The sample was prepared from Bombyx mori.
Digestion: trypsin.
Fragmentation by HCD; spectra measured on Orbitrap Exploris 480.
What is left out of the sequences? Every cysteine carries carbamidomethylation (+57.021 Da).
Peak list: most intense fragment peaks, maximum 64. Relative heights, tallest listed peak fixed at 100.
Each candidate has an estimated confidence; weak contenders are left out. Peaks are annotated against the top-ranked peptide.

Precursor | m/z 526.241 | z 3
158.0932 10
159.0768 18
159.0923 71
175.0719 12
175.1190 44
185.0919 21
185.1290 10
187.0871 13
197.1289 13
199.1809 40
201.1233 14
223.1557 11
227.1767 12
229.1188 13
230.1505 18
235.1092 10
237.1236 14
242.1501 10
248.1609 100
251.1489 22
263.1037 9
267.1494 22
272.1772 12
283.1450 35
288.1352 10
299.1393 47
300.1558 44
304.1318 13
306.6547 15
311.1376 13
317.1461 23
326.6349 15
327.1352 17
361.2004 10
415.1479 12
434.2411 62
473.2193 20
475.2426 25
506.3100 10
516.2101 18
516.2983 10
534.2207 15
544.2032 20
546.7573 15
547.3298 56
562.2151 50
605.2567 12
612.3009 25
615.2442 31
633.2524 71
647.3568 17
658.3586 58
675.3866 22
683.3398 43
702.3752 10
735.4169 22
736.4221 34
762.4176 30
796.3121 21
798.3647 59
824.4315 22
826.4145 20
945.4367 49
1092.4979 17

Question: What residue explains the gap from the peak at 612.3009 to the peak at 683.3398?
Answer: Between the peaks lies a gap of 71.0389, matching alanine (A), for which the residue mass is 71.0371.

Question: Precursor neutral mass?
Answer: 1575.701 Da, calculated as (m/z − 1.00728) × 3.

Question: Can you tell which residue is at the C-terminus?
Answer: R, that is, arginine.

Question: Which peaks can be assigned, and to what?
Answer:
175.1190	y1
361.2004	y2
475.2426	y3
612.3009	y4
306.6547	y4^2+
683.3398	y5
798.3647	y6
945.4367	y7
473.2193	y7^2+
1092.4979	y8
546.7573	y8^2+
159.0768	b2
158.0932	y1-NH3
304.1318	b3-H2O
159.0923	Imm-W

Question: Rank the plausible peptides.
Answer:
  GTYYFFDAHNWR | 90%

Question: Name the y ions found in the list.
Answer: y1, y2, y3, y4, y5, y6, y7 and y8.

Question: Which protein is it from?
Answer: NOT2/NOT3/NOT5 C-terminal domain-containing protein (A0A8R2DNL9), residues 417 to 428 (shared; other genes: 4).